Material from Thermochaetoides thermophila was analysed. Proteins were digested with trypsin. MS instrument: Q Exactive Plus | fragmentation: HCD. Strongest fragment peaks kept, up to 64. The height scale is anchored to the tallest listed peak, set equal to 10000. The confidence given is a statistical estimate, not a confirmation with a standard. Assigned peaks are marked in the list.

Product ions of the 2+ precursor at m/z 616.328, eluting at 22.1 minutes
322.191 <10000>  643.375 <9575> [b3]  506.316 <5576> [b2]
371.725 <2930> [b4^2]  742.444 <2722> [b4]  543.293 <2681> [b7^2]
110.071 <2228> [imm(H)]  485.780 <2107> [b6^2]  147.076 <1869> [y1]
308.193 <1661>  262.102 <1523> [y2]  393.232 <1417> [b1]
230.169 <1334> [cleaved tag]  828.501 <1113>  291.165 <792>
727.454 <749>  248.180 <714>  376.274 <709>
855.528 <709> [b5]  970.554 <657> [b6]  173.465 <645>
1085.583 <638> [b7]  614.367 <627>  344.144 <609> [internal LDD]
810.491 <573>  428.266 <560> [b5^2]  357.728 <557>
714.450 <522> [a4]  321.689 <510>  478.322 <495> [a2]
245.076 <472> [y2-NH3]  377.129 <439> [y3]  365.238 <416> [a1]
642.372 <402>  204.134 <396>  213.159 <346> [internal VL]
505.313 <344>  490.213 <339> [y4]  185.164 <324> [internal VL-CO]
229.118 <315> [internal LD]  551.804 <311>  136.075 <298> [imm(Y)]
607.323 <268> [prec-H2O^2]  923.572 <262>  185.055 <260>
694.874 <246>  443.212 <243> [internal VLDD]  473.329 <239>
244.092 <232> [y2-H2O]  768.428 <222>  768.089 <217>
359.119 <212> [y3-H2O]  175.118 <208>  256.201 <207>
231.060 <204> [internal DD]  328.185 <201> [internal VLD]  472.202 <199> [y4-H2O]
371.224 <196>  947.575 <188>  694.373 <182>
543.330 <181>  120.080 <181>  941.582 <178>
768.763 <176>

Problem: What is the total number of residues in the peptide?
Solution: Its length is 8 residues.

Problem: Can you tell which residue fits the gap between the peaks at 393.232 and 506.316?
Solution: A residue mass of 113.084, that of leucine or isoleucine (L/I), matches the observed gap of 113.084.

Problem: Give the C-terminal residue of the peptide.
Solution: Q = glutamine.

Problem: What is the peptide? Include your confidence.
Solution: [+229.1629]-YLHVLDDQ (prob. 99%)

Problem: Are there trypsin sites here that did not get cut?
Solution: No.

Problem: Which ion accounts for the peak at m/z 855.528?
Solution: The annotation at m/z 855.528 is b5, which stands for the first 5 residues (YLHVL), charge 1+.

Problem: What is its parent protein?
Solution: NADH dehydrogenase (Ubiquinone)-like protein (CTHT_0048740, G0SB35, Chaetomium thermophilum), residues 361 to 368.

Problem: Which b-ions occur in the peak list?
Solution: b1, b2, b3, b4, b5, b6 and b7.